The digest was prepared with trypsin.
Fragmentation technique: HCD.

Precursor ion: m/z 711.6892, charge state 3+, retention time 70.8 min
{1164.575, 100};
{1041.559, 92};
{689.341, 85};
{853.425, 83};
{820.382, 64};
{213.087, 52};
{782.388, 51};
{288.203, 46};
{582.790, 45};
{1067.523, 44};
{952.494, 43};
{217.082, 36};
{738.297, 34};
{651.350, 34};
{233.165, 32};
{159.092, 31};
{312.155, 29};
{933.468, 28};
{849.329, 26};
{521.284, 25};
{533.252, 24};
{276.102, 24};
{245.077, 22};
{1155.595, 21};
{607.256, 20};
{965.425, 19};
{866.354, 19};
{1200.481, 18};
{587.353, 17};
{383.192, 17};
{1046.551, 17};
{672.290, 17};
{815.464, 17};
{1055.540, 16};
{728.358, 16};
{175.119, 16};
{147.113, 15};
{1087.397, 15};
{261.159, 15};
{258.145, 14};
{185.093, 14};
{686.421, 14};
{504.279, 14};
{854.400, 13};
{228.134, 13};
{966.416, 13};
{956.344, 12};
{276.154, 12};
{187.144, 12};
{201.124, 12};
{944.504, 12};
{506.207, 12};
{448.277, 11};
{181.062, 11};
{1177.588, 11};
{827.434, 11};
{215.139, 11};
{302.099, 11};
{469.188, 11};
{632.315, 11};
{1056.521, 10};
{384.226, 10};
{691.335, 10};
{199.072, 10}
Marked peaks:
y1: 147.113
y2-H2O: 258.145
y2: 276.154
y4: 506.207
y5: 607.256
b7: 728.358
y6: 738.297
b8: 827.434
y7-NH3: 849.329
y7: 866.354
y8: 965.425
b10: 1055.540
Top candidate: TGLINNDVVEIVQMTDDEK
Certainty: probable, 90%
PTMs: none; Elemental formula: C89H149N23O35S; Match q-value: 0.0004; Order not fixed by the main ion series: T1-D7, V9-E10